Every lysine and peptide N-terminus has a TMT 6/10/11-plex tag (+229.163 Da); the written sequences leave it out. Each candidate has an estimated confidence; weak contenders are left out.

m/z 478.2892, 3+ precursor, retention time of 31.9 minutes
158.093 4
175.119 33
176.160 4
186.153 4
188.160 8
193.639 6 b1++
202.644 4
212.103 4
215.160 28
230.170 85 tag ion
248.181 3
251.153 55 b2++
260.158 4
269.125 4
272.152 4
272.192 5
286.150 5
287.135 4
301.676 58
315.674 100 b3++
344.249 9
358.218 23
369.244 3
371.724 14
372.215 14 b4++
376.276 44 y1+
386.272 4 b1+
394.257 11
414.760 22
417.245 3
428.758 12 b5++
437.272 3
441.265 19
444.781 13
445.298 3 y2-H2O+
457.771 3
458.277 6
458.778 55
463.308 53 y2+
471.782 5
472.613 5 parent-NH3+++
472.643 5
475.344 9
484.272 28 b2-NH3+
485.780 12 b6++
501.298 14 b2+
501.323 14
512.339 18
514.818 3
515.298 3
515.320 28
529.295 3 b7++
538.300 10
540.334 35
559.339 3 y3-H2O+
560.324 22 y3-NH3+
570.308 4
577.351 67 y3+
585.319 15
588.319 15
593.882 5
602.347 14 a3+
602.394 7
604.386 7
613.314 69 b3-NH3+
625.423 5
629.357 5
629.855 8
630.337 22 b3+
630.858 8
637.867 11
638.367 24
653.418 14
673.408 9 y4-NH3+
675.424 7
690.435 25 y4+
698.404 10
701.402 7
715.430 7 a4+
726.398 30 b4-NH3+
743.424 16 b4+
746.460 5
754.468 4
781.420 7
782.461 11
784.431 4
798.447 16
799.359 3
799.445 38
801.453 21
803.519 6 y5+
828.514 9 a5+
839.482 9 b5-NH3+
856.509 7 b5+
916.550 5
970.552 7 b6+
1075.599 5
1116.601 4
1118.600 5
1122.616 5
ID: RDEILNSK
Reliability: near certain
Calculated monoisotopic mass: 1431.8451 Da
Precursor mass error: +0.5 ppm
Bond coverage: 7 of 7
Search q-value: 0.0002
Source protein: Short stop, isoform H (shot, A1Z9J3)
Protein's organism: Drosophila melanogaster
Neutral mass: 1431.846 Da

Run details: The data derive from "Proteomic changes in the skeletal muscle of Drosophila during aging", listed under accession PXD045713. The sample analysed here came from Drosophila melanogaster. Recorded for this sample: run type: fraction series; strain: w1118; material: thorax (skeletal muscle), male; mixed conditions: age 1 week and 8 weeks; fraction: 13. Protease: trypsin. Fragmentation by HCD; spectra measured on Orbitrap Fusion.